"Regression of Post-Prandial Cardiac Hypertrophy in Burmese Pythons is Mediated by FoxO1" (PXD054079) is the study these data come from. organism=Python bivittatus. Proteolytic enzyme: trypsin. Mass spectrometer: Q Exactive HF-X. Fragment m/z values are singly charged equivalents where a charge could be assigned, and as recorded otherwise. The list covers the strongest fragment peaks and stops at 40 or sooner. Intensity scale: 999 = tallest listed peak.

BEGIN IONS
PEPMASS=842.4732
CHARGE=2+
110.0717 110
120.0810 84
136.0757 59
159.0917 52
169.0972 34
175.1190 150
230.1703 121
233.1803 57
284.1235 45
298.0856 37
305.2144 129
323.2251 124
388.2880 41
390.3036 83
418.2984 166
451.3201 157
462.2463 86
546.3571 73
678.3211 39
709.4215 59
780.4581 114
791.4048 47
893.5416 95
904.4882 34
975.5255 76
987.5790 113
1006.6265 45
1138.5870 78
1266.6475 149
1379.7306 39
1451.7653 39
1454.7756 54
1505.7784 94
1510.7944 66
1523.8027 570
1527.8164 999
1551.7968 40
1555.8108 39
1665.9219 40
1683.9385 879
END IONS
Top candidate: [+304.2071]-LQYAIISETWR [firm, 99%]
Modified residues: a TMTpro tag on the N-terminus; Molecular formula: C72[13C]7H123N17[15N]2O21; Matched intensity: 45%; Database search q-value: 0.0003; Protein match: L-gulonate 3-dehydrogenase (CRYL1, A0A9F2QWK1); Taxon: Python bivittatus
Peaks accounted for: 1683.9385 = parent; 418.2984 = b1; 175.1190 = y1; 1266.6475 = y10; 305.2144 = intact tag; 780.4581 = b4; 893.5416 = b5; 462.2463 = y3; 390.3036 = a1; 1138.5870 = y9; 975.5255 = y8; 546.3571 = b2; 136.0757 = immonium Y; 709.4215 = b3; 159.0917 = immonium W; 791.4048 = y6; 1006.6265 = b6; 678.3211 = y5; 904.4882 = y7